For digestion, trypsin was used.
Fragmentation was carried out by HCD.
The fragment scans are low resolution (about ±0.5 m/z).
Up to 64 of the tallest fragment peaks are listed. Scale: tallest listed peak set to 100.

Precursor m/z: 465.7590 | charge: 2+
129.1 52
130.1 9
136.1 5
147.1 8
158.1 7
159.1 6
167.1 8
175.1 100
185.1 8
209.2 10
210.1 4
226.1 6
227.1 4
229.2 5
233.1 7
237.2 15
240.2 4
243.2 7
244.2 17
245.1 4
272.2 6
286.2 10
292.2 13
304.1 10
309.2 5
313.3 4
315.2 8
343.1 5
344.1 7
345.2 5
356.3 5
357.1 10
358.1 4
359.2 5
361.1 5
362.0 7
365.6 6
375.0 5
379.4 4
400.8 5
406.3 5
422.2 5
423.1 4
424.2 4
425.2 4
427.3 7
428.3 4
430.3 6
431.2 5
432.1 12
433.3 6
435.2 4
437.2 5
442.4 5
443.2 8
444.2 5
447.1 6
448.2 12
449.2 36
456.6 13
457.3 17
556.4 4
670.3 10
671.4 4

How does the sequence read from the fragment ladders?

At charge 2+, a precursor m/z of 465.7590 gives a neutral mass of 929.503 Da.

y series, C-terminal residue first, counted from water plus a proton (19.018):
y1 147.1: +128.1 = K/Q
y2 244.2: +97.1 = P
y3 315.2: +71.0 = A
y4 443.2: +128.0 = K/Q
y5 556.4: +113.2 = L/I
Between the last y ion and the whole peptide (MH+): 374.1 = a gap that this step does not resolve

So far the sequence reads [374.1]L(K/Q)AP(K/Q), with masses in place of the unread parts. Read L as L or I.

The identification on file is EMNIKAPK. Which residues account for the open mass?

374.1 = EMN (calculated 374.126)
Whole peptide: calculated 929.500 Da, measured 929.503.

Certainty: 99%
Fragment ions: y1-H2O = 129.1, y1 = 147.1, y2-H2O = 226.1, a2 = 233.1, y2 = 244.2, y3 = 315.2, b3-H2O = 357.1, y4 = 443.2, precursor-H2O++ = 456.6, y5 = 556.4, y6 or b6-NH3 = 670.3